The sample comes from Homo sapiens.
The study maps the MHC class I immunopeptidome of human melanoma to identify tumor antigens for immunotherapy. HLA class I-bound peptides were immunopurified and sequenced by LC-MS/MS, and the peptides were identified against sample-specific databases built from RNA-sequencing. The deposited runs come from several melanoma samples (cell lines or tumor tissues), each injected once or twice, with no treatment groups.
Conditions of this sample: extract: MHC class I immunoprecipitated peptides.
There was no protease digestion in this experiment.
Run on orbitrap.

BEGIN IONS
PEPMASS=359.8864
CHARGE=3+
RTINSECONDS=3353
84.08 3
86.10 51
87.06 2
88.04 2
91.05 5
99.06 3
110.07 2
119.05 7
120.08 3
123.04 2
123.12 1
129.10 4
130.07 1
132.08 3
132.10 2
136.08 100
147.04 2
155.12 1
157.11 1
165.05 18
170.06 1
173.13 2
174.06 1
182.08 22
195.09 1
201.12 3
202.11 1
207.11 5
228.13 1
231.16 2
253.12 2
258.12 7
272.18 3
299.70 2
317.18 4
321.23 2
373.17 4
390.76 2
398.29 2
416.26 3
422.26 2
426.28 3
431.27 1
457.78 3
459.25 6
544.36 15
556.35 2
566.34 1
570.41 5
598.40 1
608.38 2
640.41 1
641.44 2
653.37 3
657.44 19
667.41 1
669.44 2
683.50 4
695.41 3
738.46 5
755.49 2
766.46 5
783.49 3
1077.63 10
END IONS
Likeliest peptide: RIKSILNAY (strong, 95%)
Elemental formula: C49H84N14O13 | Calculated monoisotopic mass: 1076.6342 Da | Matched intensity: 51% | Bond coverage: 4 of 8 | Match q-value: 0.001 | Species: Homo sapiens | Order not fixed by the main ion series: R1-K3, S4-I5, L6-N7
Peak labels: y1 at 182.08, y2 at 253.12, b3 at 398.29, b5 at 598.40, b5++ at 299.70, a5 at 570.41, internal SI-CO at 173.13, internal SI at 201.12, internal LN at 228.13, K-NH3 immonium at 84.08, L/I immonium at 86.10, N immonium at 87.06, Y immonium at 136.08